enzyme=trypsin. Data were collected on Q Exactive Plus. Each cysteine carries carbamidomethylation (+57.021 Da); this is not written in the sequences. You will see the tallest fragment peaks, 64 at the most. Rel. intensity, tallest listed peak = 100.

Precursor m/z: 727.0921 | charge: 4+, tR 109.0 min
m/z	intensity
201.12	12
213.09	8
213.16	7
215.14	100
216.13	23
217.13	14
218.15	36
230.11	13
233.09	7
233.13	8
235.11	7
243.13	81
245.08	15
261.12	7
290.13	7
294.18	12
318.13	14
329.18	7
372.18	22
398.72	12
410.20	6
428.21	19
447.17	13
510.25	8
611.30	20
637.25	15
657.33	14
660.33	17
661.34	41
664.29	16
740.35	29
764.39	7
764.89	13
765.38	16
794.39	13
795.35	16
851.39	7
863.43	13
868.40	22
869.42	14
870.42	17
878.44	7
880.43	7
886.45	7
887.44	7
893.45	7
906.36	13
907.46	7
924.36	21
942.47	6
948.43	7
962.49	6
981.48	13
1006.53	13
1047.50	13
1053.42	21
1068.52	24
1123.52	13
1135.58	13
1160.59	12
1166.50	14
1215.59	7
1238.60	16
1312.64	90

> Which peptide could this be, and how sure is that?
1. LEEMGFKDTDPDSKPFSLQETYEAK: high

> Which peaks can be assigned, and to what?
y2 (218.15) | y4 (510.25) | y5 (611.30) | y6 (740.35) | y7 (868.40) | y8 (981.48) | y9 (1068.52) | y10 (1215.59) | y11 (1312.64) | y13 2+ (764.39) | y15 2+ (870.42) | b2 (243.13) | b3 (372.18) | b10 (1166.50) | y2-NH3 (201.12) | y3-H2O (329.18) | y7-NH3 (851.39) | a2 (215.14) | int. DP (213.09) | int. SK (216.13) | int. FS (235.11) | int. PDSK (428.21) | y13 2+ iso1 (764.89)

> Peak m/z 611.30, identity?
m/z 611.30 is y5: the last 5 residues (TYEAK), charge 1+.

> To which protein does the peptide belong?
Septin-6 (Septin6, Q9R1T4), residues 303 to 327 (shared; other genes: 1).